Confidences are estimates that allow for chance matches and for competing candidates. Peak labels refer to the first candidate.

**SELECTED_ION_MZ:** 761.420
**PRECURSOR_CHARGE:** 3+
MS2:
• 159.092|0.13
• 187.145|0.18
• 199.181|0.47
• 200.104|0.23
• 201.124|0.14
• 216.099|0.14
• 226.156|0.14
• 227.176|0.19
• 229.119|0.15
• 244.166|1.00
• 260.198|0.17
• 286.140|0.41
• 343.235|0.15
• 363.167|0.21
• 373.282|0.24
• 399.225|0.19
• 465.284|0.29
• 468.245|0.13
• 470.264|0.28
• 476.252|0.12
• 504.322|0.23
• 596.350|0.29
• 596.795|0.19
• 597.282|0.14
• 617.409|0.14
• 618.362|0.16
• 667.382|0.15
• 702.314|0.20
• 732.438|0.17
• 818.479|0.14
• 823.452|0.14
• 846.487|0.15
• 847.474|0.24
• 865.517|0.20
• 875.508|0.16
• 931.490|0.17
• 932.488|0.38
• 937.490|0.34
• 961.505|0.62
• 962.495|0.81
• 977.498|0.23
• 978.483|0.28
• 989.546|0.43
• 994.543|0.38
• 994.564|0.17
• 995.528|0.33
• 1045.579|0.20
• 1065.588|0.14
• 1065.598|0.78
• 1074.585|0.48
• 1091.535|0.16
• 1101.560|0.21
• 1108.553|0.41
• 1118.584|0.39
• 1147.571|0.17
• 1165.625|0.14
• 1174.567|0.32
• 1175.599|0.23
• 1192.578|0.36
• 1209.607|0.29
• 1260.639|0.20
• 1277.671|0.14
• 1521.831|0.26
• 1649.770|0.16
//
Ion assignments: y2-H2O+ (226.16), y2+ (244.17), b3+ (286.14), y3+ (343.24), b4+ (399.23), int PAVEA (468.25), b5+ (470.26), int SIQF (476.25), y5+ (618.36), y7+ (818.48), b9+ (865.52), y8+ (875.51), b19-H2O++ (961.51), y9+ (989.55), b10+ (994.56), b11+ (1065.60), y10-NH3+ (1101.56), y10+ (1118.58)
Sequence: ADVLAKPAVEAVENGSIQFVPK [0.99]
Elemental formula: C103H168N26O32
Intensity explained: 34%
Cleavages seen: 13 of 21

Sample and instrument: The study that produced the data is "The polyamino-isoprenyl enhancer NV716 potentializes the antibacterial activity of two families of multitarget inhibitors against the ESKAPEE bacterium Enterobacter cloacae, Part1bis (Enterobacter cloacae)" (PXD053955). Sample: Enterobacter cloacae. Sample details: strain: ATCC 23355; material: cell lysate; extract: streptavidin enrichment of click-labelled proteins. Digestion enzyme: trypsin. Instrument = Q Exactive Plus. Fragment m/z values are singly charged equivalents where a charge could be assigned, and as recorded otherwise.